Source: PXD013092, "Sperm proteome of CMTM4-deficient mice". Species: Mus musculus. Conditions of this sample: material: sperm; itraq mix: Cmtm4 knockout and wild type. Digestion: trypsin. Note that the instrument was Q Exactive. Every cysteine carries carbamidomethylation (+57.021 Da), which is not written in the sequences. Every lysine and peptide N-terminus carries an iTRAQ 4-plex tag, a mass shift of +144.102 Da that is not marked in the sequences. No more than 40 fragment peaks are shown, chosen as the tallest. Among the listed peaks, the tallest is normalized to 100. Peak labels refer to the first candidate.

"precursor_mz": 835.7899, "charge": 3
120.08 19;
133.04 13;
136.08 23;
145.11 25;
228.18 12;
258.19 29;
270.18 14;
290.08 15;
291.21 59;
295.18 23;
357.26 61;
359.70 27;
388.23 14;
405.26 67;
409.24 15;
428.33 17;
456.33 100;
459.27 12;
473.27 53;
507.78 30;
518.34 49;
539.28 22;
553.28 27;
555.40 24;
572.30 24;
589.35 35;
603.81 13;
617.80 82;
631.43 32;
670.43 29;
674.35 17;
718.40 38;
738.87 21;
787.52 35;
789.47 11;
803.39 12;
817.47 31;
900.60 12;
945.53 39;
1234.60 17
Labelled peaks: 291.21 = y1 +K | 405.26 = y2 +N | 518.34 = y3 +I | 631.43 = y4 +I | 787.52 = y6 +GV | 900.60 = y7 +L | 589.35 = b3 +KGD | 295.18 = b3²⁺ | 718.40 = b4 +E | 359.70 = b4²⁺ | 817.47 = b5 +V | 409.24 = b5²⁺ | 945.53 = b6 +Q | 473.27 = b6²⁺ | 553.28 = b7²⁺ +C | 1234.60 = b8 +E | 617.80 = b8²⁺ | 674.35 = b9²⁺ +I | 738.87 = b10²⁺ +E | 803.39 = b11²⁺ +E | 388.23 = y2-NH3 | 789.47 = a5 | 270.18 = int LGV | 290.08 = int CE | 133.04 = imm C(cam) | 145.11 = whole tag
ID: KGDEVQCEIEELGVIINK
Match probability: 99%
Modifications: only the fixed ones
Chemical formula: C100[13C]9H185N26[15N]3O35S
Calculated mass: 2504.3522 Da
Mass error: -1.7 ppm
Share of listed intensity explained: 65%
Bond coverage: 14 of 17
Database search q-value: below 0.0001
Source protein: Oxaloacetate tautomerase Fahd2a, mitochondrial (Fahd2a, Q3TC72)
Residues: 294-311
Measured neutral mass: 2504.348 Da
Stretches of unproven order: K1-D3, G13-V14